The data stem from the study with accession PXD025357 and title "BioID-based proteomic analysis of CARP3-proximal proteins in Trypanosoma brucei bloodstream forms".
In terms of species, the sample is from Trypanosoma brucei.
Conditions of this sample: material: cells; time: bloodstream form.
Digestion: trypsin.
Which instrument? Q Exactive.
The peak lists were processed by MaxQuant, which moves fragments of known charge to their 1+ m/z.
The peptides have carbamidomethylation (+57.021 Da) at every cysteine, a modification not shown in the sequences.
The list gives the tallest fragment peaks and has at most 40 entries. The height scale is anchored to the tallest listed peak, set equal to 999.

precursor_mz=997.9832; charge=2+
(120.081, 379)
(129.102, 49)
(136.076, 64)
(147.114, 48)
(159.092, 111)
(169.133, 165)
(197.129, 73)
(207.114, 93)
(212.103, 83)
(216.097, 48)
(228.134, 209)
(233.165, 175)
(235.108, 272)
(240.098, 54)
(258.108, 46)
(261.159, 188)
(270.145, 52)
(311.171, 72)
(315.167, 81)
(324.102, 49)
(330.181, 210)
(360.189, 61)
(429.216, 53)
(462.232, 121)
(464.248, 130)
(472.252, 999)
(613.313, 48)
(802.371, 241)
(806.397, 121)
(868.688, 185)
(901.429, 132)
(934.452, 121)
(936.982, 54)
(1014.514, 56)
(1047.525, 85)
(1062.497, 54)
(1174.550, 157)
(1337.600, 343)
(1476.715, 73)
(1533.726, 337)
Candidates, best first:
- FSLNPVYCIVNTDPNNK | 99%
Modifications: only the fixed ones | Calculated mass: 1993.9568 Da | Precursor mass error: -2.5 ppm | Backbone bonds with an ion: 10 of 16 | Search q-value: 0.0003 | Protein's organism: Trypanosoma brucei | Order taken from the database: F1-S2, L3-N4, P5-V6, N11-D13, P14-N15
Marked peaks:
(120.081, 379) imm F
(129.102, 49) y1-H2O
(136.076, 64) imm Y
(147.114, 48) y1
(159.092, 111) ?
(169.133, 165) PV-CO internal
(197.129, 73) PV internal
(207.114, 93) a2
(212.103, 83) NP internal
(216.097, 48) NT internal
(228.134, 209) LN internal
(233.165, 175) ?
(235.108, 272) b2
(240.098, 54) ?
(258.108, 46) ?
(261.159, 188) y2
(270.145, 52) ?
(311.171, 72) NPV internal
(315.167, 81) SLN internal
(324.102, 49) YC internal
(330.181, 210) b3-H2O
(360.189, 61) PVY internal
(429.216, 53) ?
(462.232, 121) b4
(464.248, 130) ?
(472.252, 999) y4
(613.313, 48) ?
(802.371, 241) y7
(806.397, 121) ?
(868.688, 185) ?
(901.429, 132) y8
(934.452, 121) ?
(936.982, 54) ?
(1014.514, 56) y9
(1047.525, 85) ?
(1062.497, 54) ?
(1174.550, 157) y10
(1337.600, 343) y11
(1476.715, 73) ?
(1533.726, 337) y13